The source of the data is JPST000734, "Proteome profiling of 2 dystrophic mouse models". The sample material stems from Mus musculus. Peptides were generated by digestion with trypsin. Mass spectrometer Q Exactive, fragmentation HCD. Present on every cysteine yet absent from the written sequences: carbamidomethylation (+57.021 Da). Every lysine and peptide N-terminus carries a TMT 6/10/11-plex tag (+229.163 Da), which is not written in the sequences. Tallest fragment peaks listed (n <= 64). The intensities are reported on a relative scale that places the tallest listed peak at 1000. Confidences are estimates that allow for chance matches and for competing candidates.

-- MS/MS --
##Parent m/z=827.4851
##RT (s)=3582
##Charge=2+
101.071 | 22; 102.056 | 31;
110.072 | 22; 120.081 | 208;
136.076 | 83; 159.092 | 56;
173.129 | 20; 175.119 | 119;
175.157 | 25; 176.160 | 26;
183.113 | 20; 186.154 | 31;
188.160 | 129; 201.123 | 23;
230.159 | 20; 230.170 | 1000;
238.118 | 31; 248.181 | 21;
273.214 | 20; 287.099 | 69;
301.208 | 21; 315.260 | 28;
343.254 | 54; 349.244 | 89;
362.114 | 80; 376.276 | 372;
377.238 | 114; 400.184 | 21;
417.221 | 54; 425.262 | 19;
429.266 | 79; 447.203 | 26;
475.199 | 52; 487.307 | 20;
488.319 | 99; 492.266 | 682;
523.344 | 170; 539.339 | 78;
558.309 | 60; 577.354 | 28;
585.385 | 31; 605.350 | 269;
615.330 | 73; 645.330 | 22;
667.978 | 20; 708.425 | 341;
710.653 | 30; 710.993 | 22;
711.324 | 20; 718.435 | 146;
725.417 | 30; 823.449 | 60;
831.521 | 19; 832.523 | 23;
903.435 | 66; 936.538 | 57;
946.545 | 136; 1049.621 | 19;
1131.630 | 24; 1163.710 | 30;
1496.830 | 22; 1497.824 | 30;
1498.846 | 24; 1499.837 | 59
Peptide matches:
1) FDLLLDGQFK | very strong
Molecular formula: C73[13C]8H126N14[15N]2O20 | Calculated monoisotopic mass: 1652.9543 Da | Mass error: +0.8 ppm | Share of listed intensity explained: 66% | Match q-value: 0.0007 | Organism: Mus musculus | Order not fixed by the main ion series: G7-Q8
Marked peaks:
101.071  Imm-Q
120.081  Imm-F
230.170  cleaved tag
349.244  a1
376.276  y1
377.238  b1
492.266  b2
523.344  y2
577.354  a3
605.350  b3
708.425  y4
718.435  b4
823.449  y5
831.521  b5
936.538  y6
946.545  b6
1049.621  y7
1131.630  b8